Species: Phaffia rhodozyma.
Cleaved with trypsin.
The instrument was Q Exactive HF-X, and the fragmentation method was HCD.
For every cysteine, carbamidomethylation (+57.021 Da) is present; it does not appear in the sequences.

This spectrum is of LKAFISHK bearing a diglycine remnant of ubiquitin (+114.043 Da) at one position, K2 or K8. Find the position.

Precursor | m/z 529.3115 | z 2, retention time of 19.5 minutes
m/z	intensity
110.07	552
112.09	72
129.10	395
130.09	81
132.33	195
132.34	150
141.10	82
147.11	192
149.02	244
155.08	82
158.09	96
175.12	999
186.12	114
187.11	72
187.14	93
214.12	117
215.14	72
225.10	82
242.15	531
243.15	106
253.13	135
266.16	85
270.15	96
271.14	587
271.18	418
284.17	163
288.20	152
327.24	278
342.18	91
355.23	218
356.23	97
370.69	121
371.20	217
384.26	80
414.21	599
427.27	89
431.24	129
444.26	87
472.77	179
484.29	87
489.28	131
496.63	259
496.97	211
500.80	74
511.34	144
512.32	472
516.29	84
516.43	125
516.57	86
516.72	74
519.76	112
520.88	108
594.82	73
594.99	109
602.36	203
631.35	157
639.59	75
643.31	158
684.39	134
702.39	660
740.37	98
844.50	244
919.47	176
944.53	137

The modification must be on K2, not on K8, to fit y1 at 147.11, y3 at 371.20 and y6 at 702.39. The modification is on K2: LK(gg)AFISHK.

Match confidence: 0.99
Assigned peaks:
- 110.07: immonium H
- 129.10: y1-H2O
- 130.09: y1-NH3
- 147.11: y1
- 266.16: y2-H2O
- 284.17: y2
- 356.23: b2
- 371.20: y3
- 427.27: b3
- 472.77: y7++
- 484.29: y4
- 631.35: y5
- 684.39: y6-H2O
- 702.39: y6
- 944.53: y7